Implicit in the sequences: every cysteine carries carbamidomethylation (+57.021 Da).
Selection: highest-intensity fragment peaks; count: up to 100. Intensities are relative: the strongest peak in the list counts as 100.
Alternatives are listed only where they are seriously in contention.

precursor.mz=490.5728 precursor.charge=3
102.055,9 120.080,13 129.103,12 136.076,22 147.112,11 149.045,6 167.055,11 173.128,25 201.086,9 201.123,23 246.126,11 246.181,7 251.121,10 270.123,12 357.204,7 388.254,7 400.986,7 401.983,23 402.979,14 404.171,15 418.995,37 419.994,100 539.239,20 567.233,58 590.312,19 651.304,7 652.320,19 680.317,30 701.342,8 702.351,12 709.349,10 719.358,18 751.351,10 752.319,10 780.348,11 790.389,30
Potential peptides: {"RCSYIAESDAAVK": "very strong, 99%"}
Modified residues: only the fixed ones; Elemental formula: C61H100N18O22S; Monoisotopic mass: 1468.6980 Da; Precursor error: -1.0 ppm; Intensity explained: 45%; Bond coverage: 8 of 12; Source protein: Amyloid protein-binding protein 2 (APPBP2, Q92624); Protein positions: 104-116; Taxon: Homo sapiens; Order taken from the database: R1-S3, S8-D9
Assignments: 102.06 -> imm. E, 129.10 -> y1-H2O, 136.08 -> imm. Y, 147.11 -> y1, 246.18 -> y2, 388.25 -> y4, 404.17 -> b3, 539.24 -> a4, 567.23 -> b4, 590.31 -> y6, 652.32 -> a5, 680.32 -> b5, 701.34 -> y7-H2O, 719.36 -> y7, 751.35 -> b6, 790.39 -> y8

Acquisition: The sample under study is from Homo sapiens. Experimental condition: strain: MiaPaCa-2; material: cell lysate immunoprecipitate; treatment: glucose starvation; time: 24 h; extract: anti-GFP immunoprecipitation (GFP-Trap). Digestion enzyme: trypsin. Spectra were recorded on Q Exactive Plus using HCD fragmentation.